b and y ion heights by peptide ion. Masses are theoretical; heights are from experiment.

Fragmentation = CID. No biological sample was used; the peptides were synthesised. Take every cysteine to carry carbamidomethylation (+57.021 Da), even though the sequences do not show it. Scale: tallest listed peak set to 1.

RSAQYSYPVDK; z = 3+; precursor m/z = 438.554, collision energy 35
147.113,0.04 "y1"
158.092,0.01 "b3^2+"
181.108,0.01 "y3^2+"
222.122,0.14 "b4^2+"
229.634,0.21 "y4^2+"
244.140,0.04 "b2"
262.140,0.05 "y2"
303.653,0.25 "b5^2+"
311.166,0.16 "y5^2+"
315.178,0.08 "b3"
347.169,0.77 "b6^2+"
354.682,0.20 "y6^2+"
361.208,0.04 "y3"
428.701,0.66 "b7^2+"
443.236,0.38 "b4"
458.261,1.00 "y4"
477.227,0.07 "b8^2+"
500.243,0.02 "y8^2+"
526.762,0.03 "b9^2+"
535.761,0.01 "y9^2+"
579.277,0.02 "y10^2+"
584.275,0.12 "b10^2+"
606.299,0.20 "b5"
621.324,0.64 "y5"
693.331,0.12 "b6"
708.356,0.47 "y6"
856.395,0.09 "b7"
871.420,0.15 "y7"

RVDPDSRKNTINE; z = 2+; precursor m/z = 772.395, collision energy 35
256.177,0.02 "b2"
262.103,0.01 "y2"
359.690,0.01 "y6^2+"
371.204,0.80 "b3"
375.187,0.01 "y3"
468.257,0.01 "b4"
477.759,0.01 "b8^2+"
481.257,0.01 "y8^2+"
534.781,0.01 "b9^2+"
583.283,0.46 "b5"
585.305,0.01 "b10^2+"
587.297,0.01 "y10^2+"
590.278,0.01 "y5"
641.847,0.02 "b11^2+"
644.810,0.01 "y11^2+"
670.315,0.01 "b6"
694.344,0.01 "y12^2+"
698.868,0.11 "b12^2+"
718.373,0.03 "y6"
826.417,0.02 "b7"
874.474,0.01 "y7"
954.512,0.01 "b8"
961.506,0.71 "y8"
1068.554,0.01 "b9"
1076.533,0.01 "y9"
1169.602,0.01 "b10"
1173.586,1.00 "y10"
1282.686,0.01 "b11"
1288.613,0.01 "y11"
1387.681,0.01 "y12"

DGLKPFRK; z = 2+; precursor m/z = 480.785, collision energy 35
147.113,0.01 "y1"
173.056,0.01 "b2"
256.147,0.01 "b5^2+"
274.171,0.01 "y4^2+"
286.140,0.02 "b3"
303.214,0.01 "y2"
329.682,0.03 "b6^2+"
338.219,0.06 "y5^2+"
394.761,0.02 "y6^2+"
407.732,0.21 "b7^2+"
414.235,0.08 "b4"
423.271,1.00 "y7^2+"
450.282,0.04 "y3"
511.287,0.01 "b5"
547.335,0.57 "y4"
658.356,0.01 "b6"
675.430,0.06 "y5"
788.514,0.01 "y6"
814.457,0.03 "b7"
845.536,0.01 "y7"

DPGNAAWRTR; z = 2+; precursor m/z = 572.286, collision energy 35
175.119,0.08 "y1"
213.087,0.01 "b2"
270.108,0.02 "b3"
276.167,0.08 "y2"
345.196,0.01 "y5^2+"
380.714,0.04 "y6^2+"
384.151,0.04 "b4"
432.268,0.04 "y3"
434.707,0.02 "b8^2+"
437.736,0.07 "y7^2+"
455.188,0.05 "b5"
466.246,1.00 "y8^2+"
485.230,0.13 "b9^2+"
526.226,0.08 "b6"
618.347,0.08 "y4"
689.384,0.06 "y5"
712.305,0.04 "b7"
760.421,0.03 "y6"
868.406,0.04 "b8"
874.464,0.01 "y7"
931.486,0.01 "y8"
969.454,0.09 "b9"
1028.538,0.01 "y9"

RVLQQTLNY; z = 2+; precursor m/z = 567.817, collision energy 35
182.081,0.07 "y1"
249.163,0.01 "b4^2+"
256.177,0.02 "b2"
296.124,0.50 "y2"
313.193,0.01 "b5^2+"
363.716,0.06 "b6^2+"
369.261,0.14 "b3"
409.208,0.07 "y3"
420.259,0.14 "b7^2+"
477.280,0.79 "b8^2+"
497.319,0.17 "b4"
510.256,0.11 "y4"
625.378,0.21 "b5"
638.314,0.10 "y5"
726.426,0.21 "b6"
766.373,0.08 "y6"
839.510,1.00 "b7"
879.457,0.02 "y7"
953.553,0.24 "b8"
978.525,0.01 "y8"

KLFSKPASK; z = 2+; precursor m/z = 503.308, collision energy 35
147.113,0.04 "y1"
234.145,0.05 "y2"
242.186,0.15 "b2"
302.694,0.01 "b5^2+"
305.182,0.02 "y3"
309.184,0.01 "y6^2+"
351.221,0.01 "b6^2+"
382.719,0.07 "y7^2+"
386.739,0.05 "b7^2+"
389.255,0.11 "b3"
402.235,0.29 "y4"
430.255,0.17 "b8^2+"
439.261,0.82 "y8^2+"
530.330,0.07 "y5"
604.382,0.15 "b5"
617.362,0.26 "y6"
701.434,0.01 "b6"
764.430,1.00 "y7"
772.472,0.05 "b7"
859.504,0.32 "b8"
877.514,0.80 "y8"

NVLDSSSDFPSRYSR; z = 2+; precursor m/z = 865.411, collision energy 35
262.151,0.01 "y2"
327.203,0.03 "b3"
425.214,0.03 "y3"
442.230,0.02 "b4"
456.738,0.42 "y7^2+"
514.251,0.01 "y8^2+"
529.262,0.02 "b5"
557.767,0.01 "y9^2+"
581.315,0.02 "y4"
601.283,0.01 "y10^2+"
616.294,0.02 "b6"
644.799,1.00 "y11^2+"
653.307,0.01 "b12^2+"
668.347,0.01 "y5"
702.313,0.03 "y12^2+"
703.326,0.01 "b7"
758.855,0.03 "y13^2+"
765.400,0.06 "y6"
778.355,0.01 "b14^2+"
808.389,0.02 "y14^2+"
818.353,0.11 "b8"
912.469,0.64 "y7"
965.421,0.01 "b9"
1027.496,0.01 "y8"
1062.474,0.01 "b10"
1114.528,0.02 "y9"
1149.506,0.01 "b11"
1201.560,0.01 "y10"
1288.592,0.01 "y11"
1305.607,0.01 "b12"
1403.619,0.01 "y12"
1468.670,0.01 "b13"
1516.703,0.01 "y13"
1555.702,0.02 "b14"

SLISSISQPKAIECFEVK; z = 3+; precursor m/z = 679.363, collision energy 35
201.123,0.04 "b2"
246.181,0.01 "y2"
314.207,0.06 "b3"
375.224,0.01 "y3"
401.239,0.04 "b4"
406.186,0.01 "y6^2+"
488.271,0.03 "b5"
498.247,0.01 "y8^2+"
521.301,0.01 "b10^2+"
522.292,0.02 "y4"
562.294,0.02 "y9^2+"
601.356,0.07 "b6"
610.821,0.07 "y10^2+"
613.361,0.23 "b12^2+"
682.323,0.01 "y5"
688.388,0.02 "b7"
718.366,0.26 "y12^2+"
774.908,0.19 "y13^2+"
811.365,0.03 "y6"
816.446,0.06 "b8"
818.424,0.24 "y14^2+"
831.432,0.02 "b15^2+"
861.940,1.00 "y15^2+"
895.953,0.02 "b16^2+"
913.499,0.02 "b9"
918.482,0.95 "y16^2+"
924.450,0.01 "y7"
945.487,0.03 "b17^2+"
995.487,0.02 "y8"
1041.594,0.01 "b10"
1112.631,0.01 "b11"
1123.582,0.01 "y9"
1220.634,0.01 "y10"
1225.715,0.01 "b12"
1348.693,0.01 "y11"
1354.758,0.01 "b13"

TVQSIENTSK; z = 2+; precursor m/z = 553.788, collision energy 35
201.123,0.15 "b2"
234.145,0.02 "y2"
289.643,0.01 "y5^2+"
329.182,0.11 "b3"
335.193,0.04 "y3"
346.185,0.01 "y6^2+"
389.701,0.01 "y7^2+"
416.214,0.04 "b4"
449.235,0.13 "y4"
453.730,1.00 "y8^2+"
503.264,0.02 "y9^2+"
529.298,0.05 "b5"
578.278,0.41 "y5"
658.341,0.04 "b6"
691.362,0.10 "y6"
772.384,0.01 "b7"
778.394,0.42 "y7"
873.431,0.02 "b8"
906.453,0.60 "y8"
960.463,0.01 "b9"
1005.521,0.01 "y9"

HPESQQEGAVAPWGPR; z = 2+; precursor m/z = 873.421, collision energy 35
272.172,0.01 "y2"
329.193,0.03 "y3"
364.162,0.01 "b3"
427.238,0.01 "y8^2+"
447.191,0.01 "b8^2+"
451.194,0.01 "b4"
455.748,0.01 "y9^2+"
515.273,0.02 "y4"
520.270,0.01 "y10^2+"
532.244,0.01 "b10^2+"
579.252,0.02 "b5"
584.299,0.01 "y11^2+"
612.325,0.43 "y5"
616.289,0.01 "b12^2+"
648.328,0.01 "y12^2+"
683.362,0.38 "y6"
691.844,0.01 "y13^2+"
707.311,0.04 "b6"
709.328,0.01 "b13^2+"
737.839,0.01 "b14^2+"
756.365,0.02 "y14^2+"
782.431,0.10 "y7"
804.892,1.00 "y15^2+"
836.353,0.07 "b7"
853.468,0.05 "y8"
893.375,0.01 "b8"
910.489,0.22 "y9"
964.412,0.05 "b9"
1039.532,0.13 "y10"
1063.480,0.17 "b10"
1134.517,0.25 "b11"
1167.591,0.10 "y11"
1231.570,0.01 "b12"
1295.649,0.05 "y12"
1382.681,0.61 "y13"
1417.650,0.04 "b13"
1474.671,0.01 "b14"
1511.724,0.78 "y14"
1571.724,0.01 "b15"
1608.776,0.03 "y15"

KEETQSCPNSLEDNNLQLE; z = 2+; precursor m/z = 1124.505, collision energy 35
387.187,0.02 "b3"
389.203,0.05 "y3"
488.235,0.04 "b4"
502.287,0.03 "y4"
537.730,0.01 "b9^2+"
581.246,0.03 "b10^2+"
616.294,0.14 "b5"
616.330,0.14 "y5"
702.309,0.01 "b12^2+"
703.326,0.13 "b6"
730.373,0.07 "y6"
845.400,0.23 "y7"
863.356,0.88 "b7"
873.865,0.05 "b15^2+"
930.407,0.15 "b16^2+"
960.409,0.04 "b8"
974.443,0.22 "y8"
994.437,0.46 "b17^2+"
1050.979,0.77 "b18^2+"
1074.452,0.26 "b9"
1087.527,0.12 "y9"
1161.484,0.14 "b10"
1174.559,0.11 "y10"
1274.568,0.52 "b11"
1288.602,0.03 "y11"
1385.654,1.00 "y12"
1403.611,0.34 "b12"
1518.638,0.24 "b13"
1545.685,0.23 "y13"
1632.681,0.28 "b14"
1632.717,0.28 "y14"
1746.724,0.11 "b15"
1760.776,0.04 "y15"
1859.808,0.34 "b16"
1861.823,0.09 "y16"
1987.866,0.01 "b17"
1990.866,0.02 "y17"

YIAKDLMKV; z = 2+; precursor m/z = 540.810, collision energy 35
246.181,0.13 "y2"
277.155,0.31 "b2"
296.160,0.01 "b5^2+"
303.170,0.01 "y5^2+"
348.192,0.04 "b3"
367.217,0.01 "y6^2+"
377.222,0.05 "y3"
402.736,0.17 "y7^2+"
418.223,0.01 "b7^2+"
459.278,0.16 "y8^2+"
476.287,0.03 "b4"
482.270,0.34 "b8^2+"
490.306,0.18 "y4"
591.314,0.16 "b5"
605.333,0.11 "y5"
704.398,0.09 "b6"
733.428,0.12 "y6"
804.465,1.00 "y7"
835.438,0.63 "b7"
917.549,0.02 "y8"
963.533,0.19 "b8"

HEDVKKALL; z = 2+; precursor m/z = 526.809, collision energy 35
241.106,0.01 "b4^2+"
245.186,0.04 "y2"
267.109,0.15 "b2"
316.223,0.01 "y3"
336.244,0.01 "y6^2+"
369.201,0.08 "b6^2+"
382.136,0.08 "b3"
393.758,0.01 "y7^2+"
404.719,0.08 "b7^2+"
444.318,0.07 "y4"
458.279,0.09 "y8^2+"
461.261,1.00 "b8^2+"
481.204,0.08 "b4"
572.413,0.04 "y5"
609.299,0.07 "b5"
671.481,0.08 "y6"
737.394,0.06 "b6"
786.508,0.19 "y7"
808.431,0.04 "b7"
915.551,0.08 "y8"
921.515,0.01 "b8"

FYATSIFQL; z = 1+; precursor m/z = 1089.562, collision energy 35
311.139,0.02 "b2"
382.176,0.05 "b3"
407.229,0.12 "y3"
483.224,0.13 "b4"
520.313,0.11 "y4"
570.256,0.08 "b5"
607.345,0.13 "y5"
683.340,0.68 "b6"
708.393,0.29 "y6"
779.430,0.28 "y7"
830.408,0.40 "b7"
942.493,0.02 "y8"
958.467,1.00 "b8"